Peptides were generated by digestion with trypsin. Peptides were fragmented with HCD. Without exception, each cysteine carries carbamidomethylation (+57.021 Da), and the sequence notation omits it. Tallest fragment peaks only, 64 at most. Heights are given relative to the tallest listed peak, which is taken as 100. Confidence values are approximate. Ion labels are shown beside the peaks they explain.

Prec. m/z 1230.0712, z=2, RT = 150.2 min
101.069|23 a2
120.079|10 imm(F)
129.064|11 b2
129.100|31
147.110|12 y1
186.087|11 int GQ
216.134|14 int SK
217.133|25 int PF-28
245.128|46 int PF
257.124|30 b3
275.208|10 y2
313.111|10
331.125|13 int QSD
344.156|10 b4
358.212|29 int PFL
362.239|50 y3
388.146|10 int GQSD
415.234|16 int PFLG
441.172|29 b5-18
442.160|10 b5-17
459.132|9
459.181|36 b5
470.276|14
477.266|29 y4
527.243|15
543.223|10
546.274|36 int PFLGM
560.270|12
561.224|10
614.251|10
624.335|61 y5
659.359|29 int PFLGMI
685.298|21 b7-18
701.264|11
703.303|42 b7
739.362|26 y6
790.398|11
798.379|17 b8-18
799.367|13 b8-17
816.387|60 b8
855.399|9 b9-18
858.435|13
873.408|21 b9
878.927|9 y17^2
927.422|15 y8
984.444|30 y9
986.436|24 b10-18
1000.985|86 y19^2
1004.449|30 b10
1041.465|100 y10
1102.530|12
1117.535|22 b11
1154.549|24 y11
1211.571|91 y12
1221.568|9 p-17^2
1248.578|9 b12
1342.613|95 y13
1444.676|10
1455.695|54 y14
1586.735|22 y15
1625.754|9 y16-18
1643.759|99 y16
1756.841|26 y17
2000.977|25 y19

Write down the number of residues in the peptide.
24 residues.

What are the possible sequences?
AGQSDPFLGMIMGLGGGMDFDSKK, 0.99

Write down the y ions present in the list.
y1, y2, y3, y4, y5, y6, y8, y9, y10, y11, y12, y13, y14, y15, y16, y17 and y19.

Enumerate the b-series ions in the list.
b2, b3, b4, b5, b7, b8, b9, b10, b11 and b12.

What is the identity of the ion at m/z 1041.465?
m/z 1041.465 = y10; the last 10 residues (GGGMDFDSKK), charge 1+.

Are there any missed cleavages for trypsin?
1 left uncut: after K23.